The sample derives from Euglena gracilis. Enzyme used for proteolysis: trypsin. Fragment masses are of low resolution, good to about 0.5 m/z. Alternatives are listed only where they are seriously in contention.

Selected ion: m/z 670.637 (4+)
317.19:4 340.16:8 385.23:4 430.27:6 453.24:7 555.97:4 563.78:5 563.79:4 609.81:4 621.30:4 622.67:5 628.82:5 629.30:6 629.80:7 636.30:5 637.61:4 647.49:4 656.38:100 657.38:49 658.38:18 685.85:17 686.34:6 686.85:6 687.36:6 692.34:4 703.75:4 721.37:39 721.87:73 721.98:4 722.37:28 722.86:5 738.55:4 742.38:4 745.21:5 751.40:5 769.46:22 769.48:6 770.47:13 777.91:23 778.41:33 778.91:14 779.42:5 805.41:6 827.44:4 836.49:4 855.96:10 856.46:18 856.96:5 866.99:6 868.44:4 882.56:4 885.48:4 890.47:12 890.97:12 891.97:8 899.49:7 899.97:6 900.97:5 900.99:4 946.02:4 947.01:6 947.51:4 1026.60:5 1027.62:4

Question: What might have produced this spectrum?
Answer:
#1 VSEVFHARLSMLAIVGSILPELLGK	99%

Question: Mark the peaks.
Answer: 317.19 y3, 430.27 y4, 656.38 y6, 657.38 y6 isotope, 685.85 b12++, 721.87 b13++, 769.46 y7, 778.41 b14++, 856.46 b16++, 882.56 y8, 890.47 b17-H2O++, 1026.60 y10, 1027.62 y10 isotope

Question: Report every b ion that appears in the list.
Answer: b12, b13, b14 and b16.

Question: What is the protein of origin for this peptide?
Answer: Chloroplast light-harvesting complex I protein (Lhca5, A8HPC6), residues 793 to 817.

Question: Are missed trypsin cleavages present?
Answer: No cut occurred after R8, so the count is 1.